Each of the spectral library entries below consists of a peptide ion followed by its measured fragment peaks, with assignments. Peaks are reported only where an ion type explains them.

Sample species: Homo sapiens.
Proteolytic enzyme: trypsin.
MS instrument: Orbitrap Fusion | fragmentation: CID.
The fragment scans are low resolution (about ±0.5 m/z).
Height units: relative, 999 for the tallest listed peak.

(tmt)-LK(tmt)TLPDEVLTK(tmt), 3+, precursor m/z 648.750
351.1: 62 [b2 2+]
376.3: 146 [y1]
401.5: 268 [b3 2+ or y5-NH3 2+]
458.1: 715 [b4 2+]
477.5: 327 [y2]
564.1: 999 [b6 2+]
573.3: 113 [y3-NH3]
574.4: 44 [y3-NH3 M+1]
590.7: 422 [y3]
619.5: 175 [b7-H2O 2+]
628.5: 654 [b7 2+]
678.0: 460 [b8 2+]
689.7: 143 [y4]
734.6: 320 [b9 2+]
818.3: 892 [y5]
933.5: 42 [y6]
Certainty: 0.99

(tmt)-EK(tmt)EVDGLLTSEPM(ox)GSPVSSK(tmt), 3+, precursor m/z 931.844
376.3: 33 [y1]
530.7: 359 [b5 2+]
550.4: 104 [y3]
559.1: 81 [b6 2+]
568.1: 328 [y9 2+]
615.7: 144 [b7 2+]
672.1: 231 [b8 2+]
722.7: 183 [b9 2+]
746.4: 396 [y5]
766.0: 98 [b10 2+]
821.7: 457 [b11-H2O 2+]
830.7: 999 [b11 2+]
833.3: 60 [y6]
834.4: 36 [y6 M+1]
879.0: 114 [b12 2+]
890.2: 115 [y7]
1015.8: 156 [b15-H2O 2+]
1024.7: 261 [b15 2+]
1134.4: 344 [y9]
1135.3: 230 [y9 M+1]
1229.5: 38 [b7]
1342.6: 45 [b8]
1343.7: 47 [b8 M+1]
1350.5: 36 [y11]
1660.0: 154 [b11]
1661.0: 148 [b11 M+1]
Certainty: 0.99

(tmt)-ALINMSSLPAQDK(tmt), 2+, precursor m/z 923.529
376.3: 503 [y1]
414.2: 251 [b2]
527.4: 231 [b3]
641.3: 225 [b4]
772.3: 248 [b5]
787.3: 999 [y5]
859.4: 198 [b6]
900.3: 212 [y6]
901.3: 148 [y6 M+1]
987.3: 143 [y7]
1041.3: 289 [b8-H2O]
1042.5: 530 [b8-NH3]
1059.2: 326 [b8]
1074.3: 264 [y8]
1319.5: 147 [y10]
1470.8: 151 [b12]
Certainty: 0.99